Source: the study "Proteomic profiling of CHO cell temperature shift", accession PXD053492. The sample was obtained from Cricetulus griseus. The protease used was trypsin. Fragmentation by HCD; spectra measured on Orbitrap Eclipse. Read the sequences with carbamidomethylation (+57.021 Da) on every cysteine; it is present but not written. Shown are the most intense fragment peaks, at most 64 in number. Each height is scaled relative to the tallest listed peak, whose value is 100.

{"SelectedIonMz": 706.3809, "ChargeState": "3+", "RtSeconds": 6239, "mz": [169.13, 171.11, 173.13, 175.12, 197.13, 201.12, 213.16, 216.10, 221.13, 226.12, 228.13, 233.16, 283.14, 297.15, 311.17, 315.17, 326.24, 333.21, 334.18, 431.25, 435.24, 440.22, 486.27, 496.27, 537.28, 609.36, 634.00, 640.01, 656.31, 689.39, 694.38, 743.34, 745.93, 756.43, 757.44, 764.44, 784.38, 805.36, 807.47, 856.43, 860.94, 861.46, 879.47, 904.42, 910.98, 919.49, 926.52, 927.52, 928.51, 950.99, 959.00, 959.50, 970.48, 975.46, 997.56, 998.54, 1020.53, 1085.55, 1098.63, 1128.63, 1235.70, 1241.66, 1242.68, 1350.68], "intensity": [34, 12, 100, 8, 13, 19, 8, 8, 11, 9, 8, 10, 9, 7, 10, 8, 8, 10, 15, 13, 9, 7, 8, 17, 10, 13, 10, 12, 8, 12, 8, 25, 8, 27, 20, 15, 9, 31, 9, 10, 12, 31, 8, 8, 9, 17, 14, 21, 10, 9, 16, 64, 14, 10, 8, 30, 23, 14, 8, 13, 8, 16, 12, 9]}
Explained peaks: 173.13 a2; 201.12 b2; 311.17 internal-PVN; 333.21 y3; 496.27 y4; 609.36 y5; 756.43 y6; 860.94 y14^2; 919.49 y7; 959.00 y16^2
Top hit: SIPVNEKDTLTYFIYSVK [very likely]
Mods: none
Mass error: +5.5 ppm
Bond coverage: 7 of 17
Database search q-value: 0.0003
Protein match: Histone deacetylase complex subunit SAP30 (Sap30, G3HKY1)
Position in protein: 188-205
Observed mass: 2116.121 Da
Stretches of unproven order: S1-I2, P3-V4, N5-T11, S16-K18